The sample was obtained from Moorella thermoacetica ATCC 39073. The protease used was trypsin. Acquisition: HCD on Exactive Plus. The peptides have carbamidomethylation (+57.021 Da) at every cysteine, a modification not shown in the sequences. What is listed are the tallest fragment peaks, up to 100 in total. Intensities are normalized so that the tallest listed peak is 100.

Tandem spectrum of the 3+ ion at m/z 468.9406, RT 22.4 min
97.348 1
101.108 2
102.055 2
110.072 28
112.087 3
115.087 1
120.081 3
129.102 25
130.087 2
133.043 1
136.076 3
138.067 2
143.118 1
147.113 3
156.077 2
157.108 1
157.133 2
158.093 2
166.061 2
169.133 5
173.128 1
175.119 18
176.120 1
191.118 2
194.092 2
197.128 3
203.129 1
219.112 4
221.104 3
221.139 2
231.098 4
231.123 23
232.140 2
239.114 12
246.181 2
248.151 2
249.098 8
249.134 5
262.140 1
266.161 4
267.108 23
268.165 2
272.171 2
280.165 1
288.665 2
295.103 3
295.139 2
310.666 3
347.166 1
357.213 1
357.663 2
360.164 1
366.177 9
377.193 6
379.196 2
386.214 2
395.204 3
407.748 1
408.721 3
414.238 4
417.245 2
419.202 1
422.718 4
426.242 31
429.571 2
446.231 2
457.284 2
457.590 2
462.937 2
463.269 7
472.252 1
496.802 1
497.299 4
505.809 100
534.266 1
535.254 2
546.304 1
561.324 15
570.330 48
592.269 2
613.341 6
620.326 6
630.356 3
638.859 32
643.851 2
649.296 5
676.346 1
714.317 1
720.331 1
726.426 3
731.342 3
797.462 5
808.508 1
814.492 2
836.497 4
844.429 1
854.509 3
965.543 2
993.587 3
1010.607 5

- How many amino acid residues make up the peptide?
  The peptide has 12 residues.

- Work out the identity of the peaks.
  175.119 y1 +R, 417.245 y3 +LE, 814.492 y7, 407.748 y7^2, 457.284 y8^2 +V, 1010.607 y9 +P, 505.809 y9^2, 570.330 y10^2 +E, 638.859 y11^2 +H, 426.242 y11^3, 266.161 b2 +KH, 395.204 b3 +E, 157.108 y1-18, 158.093 y1-17, 613.341 y5-17, 726.426 y6-17, 797.462 y7-17, 993.587 y9-17, 496.802 y9-18^2, 497.299 y9-17^2, 561.324 y10-18^2, 248.151 b2-18, 249.134 b2-17, 377.193 b3-18, 101.108 a1, 462.937 precursor-18^3, 463.269 precursor-17^3, 169.133 internal-PV-28, 197.128 internal-PV, 239.114 internal-HE-28, 249.098 internal-HE-18, 267.108 internal-HE, 268.165 internal-PVA, 102.055 E immonium, 110.072 H immonium, 112.087 R-17 immonium

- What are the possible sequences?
  KHEPVAIGRLER 0.99